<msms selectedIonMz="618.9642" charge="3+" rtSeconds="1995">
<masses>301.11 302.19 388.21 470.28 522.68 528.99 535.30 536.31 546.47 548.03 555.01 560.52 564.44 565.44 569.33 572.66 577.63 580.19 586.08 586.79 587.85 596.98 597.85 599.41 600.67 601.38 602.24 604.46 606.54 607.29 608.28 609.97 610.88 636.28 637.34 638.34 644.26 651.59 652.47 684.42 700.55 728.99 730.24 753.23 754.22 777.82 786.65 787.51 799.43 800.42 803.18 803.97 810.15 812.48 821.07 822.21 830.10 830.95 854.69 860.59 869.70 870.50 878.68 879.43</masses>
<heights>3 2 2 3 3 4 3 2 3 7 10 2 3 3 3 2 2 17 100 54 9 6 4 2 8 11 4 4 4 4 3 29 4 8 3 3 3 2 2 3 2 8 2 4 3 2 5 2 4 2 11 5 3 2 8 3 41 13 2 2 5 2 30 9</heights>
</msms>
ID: VPSDGLDKDEYTFSPGK
ID confidence: near certain, 99%
Formula: C82H123N19O30
Mass error: +1.3 ppm
Explained intensity: 45%
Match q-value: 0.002
Source protein: DNA topoisomerase 2-beta (TOP2B, Q02880)
Protein positions: 1411-1427
Specificity: one end was not made by the enzyme
Peak identities: y3 301.11, y4 388.21, y5 535.30, b6 569.33, y16-H2O³⁺ 580.19, y16³⁺ or y10²⁺ 586.08, b11-H2O²⁺ 601.38, y6 636.28, y6 13C 637.34, b7 684.42, y7 799.43, y7 13C 800.42, b8 812.48, y15²⁺ 830.10, y16²⁺ 878.68

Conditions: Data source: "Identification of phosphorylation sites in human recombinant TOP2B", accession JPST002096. Source organism: Homo sapiens. Experimental condition: strain: HEK293 (protein source); material: recombinant deubiquitinated TOP2B protein, gel band; treatment: ERK2 kinase; method: nano C18 LC-MS/MS, LTQ-Orbitrap Velos Pro, CID top-10. The digesting enzyme was trypsin. Fragmentation by CID. Fragment m/z values are accurate only to about 0.5.